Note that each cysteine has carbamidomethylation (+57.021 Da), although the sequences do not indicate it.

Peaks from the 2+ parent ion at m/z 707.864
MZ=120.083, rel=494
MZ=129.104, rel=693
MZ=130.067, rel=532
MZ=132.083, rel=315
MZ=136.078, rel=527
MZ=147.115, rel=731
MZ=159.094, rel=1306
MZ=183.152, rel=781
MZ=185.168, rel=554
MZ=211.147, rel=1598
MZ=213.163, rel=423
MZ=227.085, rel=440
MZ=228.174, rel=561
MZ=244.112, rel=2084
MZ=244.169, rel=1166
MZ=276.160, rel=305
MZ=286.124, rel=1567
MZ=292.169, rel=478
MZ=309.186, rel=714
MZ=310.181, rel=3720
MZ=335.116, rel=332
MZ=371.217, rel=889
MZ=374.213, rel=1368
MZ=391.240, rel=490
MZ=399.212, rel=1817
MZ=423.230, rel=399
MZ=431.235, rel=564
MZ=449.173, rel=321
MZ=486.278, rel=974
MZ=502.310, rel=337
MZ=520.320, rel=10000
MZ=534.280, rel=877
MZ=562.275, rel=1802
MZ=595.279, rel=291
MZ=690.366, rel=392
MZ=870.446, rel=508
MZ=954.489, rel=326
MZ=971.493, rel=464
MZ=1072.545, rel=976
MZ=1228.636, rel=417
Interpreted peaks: y1 (147.115); y2 (244.169); y3 (391.240); y7 (870.446); y8 (971.493); y9 (1072.545); y11 (1228.636); b2 (244.112); y1-H2O (129.104); y3-NH3 (374.213); immonium F (120.083); immonium Y (136.078); immonium W (159.094)
Sequence: WGVTTSQTYFPK, probability 99%
PTMs: none | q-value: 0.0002 | Protein: ABC transporter ATP-binding protein (ykpA, A0A1D2KY73) | Location: 378-389 | Order taken from the database: S6-Y9

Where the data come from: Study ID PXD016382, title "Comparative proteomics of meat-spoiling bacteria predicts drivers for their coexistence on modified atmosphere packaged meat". Conditions of this sample: material: bacterial cells; medium: meat simulation medium; time: exponential growth phase. Digestion was done with trypsin. Mass spectrometer: Q Exactive HF-X. Fragmentation method: HCD.